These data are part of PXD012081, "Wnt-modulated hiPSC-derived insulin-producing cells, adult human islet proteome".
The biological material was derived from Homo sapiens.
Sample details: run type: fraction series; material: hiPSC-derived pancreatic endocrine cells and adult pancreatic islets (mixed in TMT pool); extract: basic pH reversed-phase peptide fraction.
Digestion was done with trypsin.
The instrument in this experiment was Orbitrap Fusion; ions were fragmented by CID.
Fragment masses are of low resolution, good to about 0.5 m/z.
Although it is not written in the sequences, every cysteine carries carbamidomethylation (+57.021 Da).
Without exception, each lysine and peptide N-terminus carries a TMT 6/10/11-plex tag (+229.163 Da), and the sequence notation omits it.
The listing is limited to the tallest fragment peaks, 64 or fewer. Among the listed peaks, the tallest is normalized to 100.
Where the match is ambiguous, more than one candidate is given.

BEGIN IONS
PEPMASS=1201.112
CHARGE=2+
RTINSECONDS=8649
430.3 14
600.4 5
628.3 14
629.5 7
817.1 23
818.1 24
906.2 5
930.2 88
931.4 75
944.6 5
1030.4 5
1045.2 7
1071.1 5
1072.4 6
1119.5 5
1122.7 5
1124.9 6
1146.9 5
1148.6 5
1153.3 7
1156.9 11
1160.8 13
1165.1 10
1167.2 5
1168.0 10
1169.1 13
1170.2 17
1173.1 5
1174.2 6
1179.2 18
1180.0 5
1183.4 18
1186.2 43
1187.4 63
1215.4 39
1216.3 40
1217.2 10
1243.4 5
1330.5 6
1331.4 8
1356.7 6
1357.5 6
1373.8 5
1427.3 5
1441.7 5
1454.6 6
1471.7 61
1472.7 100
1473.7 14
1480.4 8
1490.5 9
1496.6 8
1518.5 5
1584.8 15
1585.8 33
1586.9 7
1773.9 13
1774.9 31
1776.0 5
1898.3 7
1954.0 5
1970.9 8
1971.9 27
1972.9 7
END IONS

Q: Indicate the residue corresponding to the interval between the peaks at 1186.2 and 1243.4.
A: The residue mass of glycine (G) is 57.0, which matches the gap of 57.2.

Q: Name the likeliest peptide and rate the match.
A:
#1 LSPTPSMQDGLDLPSETDLR (prob. 0.99)

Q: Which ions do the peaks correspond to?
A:
  817.1 y7
  930.2 y8
  1045.2 y9
  1215.4 y11
  1330.5 y12
  1773.9 y16
  1971.9 y18
  430.3 b2
  628.3 b4
  1186.2 b9
  1243.4 b10
  1356.7 b11
  1471.7 b12
  1584.8 b13
  1441.7 y13-17
  1954.0 y18-18
  1454.6 b12-17
  600.4 a4
  1970.9 a17
  1972.9 y18 M+1

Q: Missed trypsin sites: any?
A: None were missed.

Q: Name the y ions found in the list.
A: y7, y8, y9, y11, y12, y16 and y18.

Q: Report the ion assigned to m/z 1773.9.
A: m/z 1773.9: y16, the last 16 residues (PSMQDGLDLPSETDLR), charge 1+.

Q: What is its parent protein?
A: Cyclin-L1 (CCNL1, Q9UK58), residues 64 to 83.